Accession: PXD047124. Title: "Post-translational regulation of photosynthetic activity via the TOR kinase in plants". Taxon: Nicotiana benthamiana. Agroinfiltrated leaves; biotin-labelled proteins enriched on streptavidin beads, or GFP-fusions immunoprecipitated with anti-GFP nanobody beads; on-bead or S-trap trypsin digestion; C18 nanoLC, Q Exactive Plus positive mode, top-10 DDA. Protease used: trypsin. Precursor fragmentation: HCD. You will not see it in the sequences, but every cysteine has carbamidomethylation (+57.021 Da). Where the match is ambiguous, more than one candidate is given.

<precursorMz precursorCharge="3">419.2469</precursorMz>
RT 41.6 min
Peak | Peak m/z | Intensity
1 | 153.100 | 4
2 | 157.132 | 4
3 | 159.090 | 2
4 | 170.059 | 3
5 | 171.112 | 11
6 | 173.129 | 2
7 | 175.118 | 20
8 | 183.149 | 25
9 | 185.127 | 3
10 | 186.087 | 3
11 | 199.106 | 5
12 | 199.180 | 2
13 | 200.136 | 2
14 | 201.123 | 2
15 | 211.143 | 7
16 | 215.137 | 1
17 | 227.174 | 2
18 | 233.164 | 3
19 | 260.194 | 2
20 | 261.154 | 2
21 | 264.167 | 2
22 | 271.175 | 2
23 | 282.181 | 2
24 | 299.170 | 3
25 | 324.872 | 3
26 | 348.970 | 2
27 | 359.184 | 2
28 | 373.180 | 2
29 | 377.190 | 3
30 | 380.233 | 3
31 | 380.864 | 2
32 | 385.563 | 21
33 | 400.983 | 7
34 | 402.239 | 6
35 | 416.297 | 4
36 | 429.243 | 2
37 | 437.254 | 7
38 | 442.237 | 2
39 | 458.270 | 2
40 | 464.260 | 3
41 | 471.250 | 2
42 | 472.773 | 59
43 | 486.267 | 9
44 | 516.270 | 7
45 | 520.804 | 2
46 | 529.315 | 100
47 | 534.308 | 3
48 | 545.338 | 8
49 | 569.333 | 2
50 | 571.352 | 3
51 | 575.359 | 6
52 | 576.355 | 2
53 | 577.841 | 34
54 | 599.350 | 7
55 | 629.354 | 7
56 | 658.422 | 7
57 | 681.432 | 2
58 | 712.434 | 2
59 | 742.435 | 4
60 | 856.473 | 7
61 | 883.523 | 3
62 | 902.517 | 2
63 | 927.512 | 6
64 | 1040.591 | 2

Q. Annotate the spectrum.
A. 157.132 -> int(LA-CO); 159.090 -> immonium W; 171.112 -> a(2); 175.118 -> y(1); 183.149 -> int(PL-CO); 185.127 -> int(LA); 186.087 -> int(AN); 199.106 -> b(2); 199.180 -> int(LI-CO); 211.143 -> int(PL); 227.174 -> int(LI); 282.181 -> int(PLA); 299.170 -> int(LAN); 359.184 -> y(2)-H2O; 377.190 -> y(2); 380.233 -> y(5)^2; 385.563 -> y(9)^3; 437.254 -> y(6)^2; 464.260 -> y(7)-NH3^2; 472.773 -> y(7)^2; 516.270 -> y(3)-NH3; 520.804 -> y(8)-NH3^2; 529.315 -> y(8)^2; 569.333 -> y(9)-NH3^2; 577.841 -> y(9)^2; 629.354 -> y(4)-NH3; 742.435 -> y(5)-NH3; 856.473 -> y(6)-NH3; 927.512 -> y(7)-NH3; 1040.591 -> y(8)-NH3

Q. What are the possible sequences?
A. TPLANLIRW[Oxidation]R
Match probability: 0.90
Runners-up: none